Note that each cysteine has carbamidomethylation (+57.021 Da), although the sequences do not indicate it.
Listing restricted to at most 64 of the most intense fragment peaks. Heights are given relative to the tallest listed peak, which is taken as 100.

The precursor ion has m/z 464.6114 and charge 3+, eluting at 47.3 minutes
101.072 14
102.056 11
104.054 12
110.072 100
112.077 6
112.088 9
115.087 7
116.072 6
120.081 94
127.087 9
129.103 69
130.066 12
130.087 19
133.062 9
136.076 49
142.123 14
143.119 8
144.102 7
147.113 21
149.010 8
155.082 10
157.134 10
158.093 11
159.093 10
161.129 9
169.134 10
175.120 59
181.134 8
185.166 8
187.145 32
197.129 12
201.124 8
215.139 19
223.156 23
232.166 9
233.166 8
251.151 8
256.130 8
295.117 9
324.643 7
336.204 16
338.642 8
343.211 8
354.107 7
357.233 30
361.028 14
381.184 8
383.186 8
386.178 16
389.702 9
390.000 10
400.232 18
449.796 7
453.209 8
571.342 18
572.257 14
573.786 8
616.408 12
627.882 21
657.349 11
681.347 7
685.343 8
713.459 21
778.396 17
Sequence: HIQDRDILLLR 99%
Modified residues: none | Molecular formula: C61H106N20O17 | Error: +5.7 ppm | Bonds covered: 5 of 10 | Protein's organism: Kuenenia stuttgartiensis | Measured neutral mass: 1390.812 Da | Order not shown by the fragments: Q3-D4, R5-D6
Fragment matches: immonium Q = 101.07; immonium H = 110.07; immonium R-NH3 = 112.09; y1-NH3 = 158.09; y1 = 175.12; a2 = 223.16; b2 = 251.15; b6++ = 383.19; y7++ = 449.80; y9++ = 571.34; y10++ = 627.88

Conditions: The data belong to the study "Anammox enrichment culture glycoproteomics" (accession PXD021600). Species listed for the study: Candidatus Kuenenia stuttgartensis and Candidatus Brocadia sapporoensis. Recorded for this sample: material: enrichment culture biomass. enzyme=trypsin. Instrument: Q Exactive; fragmentation: HCD.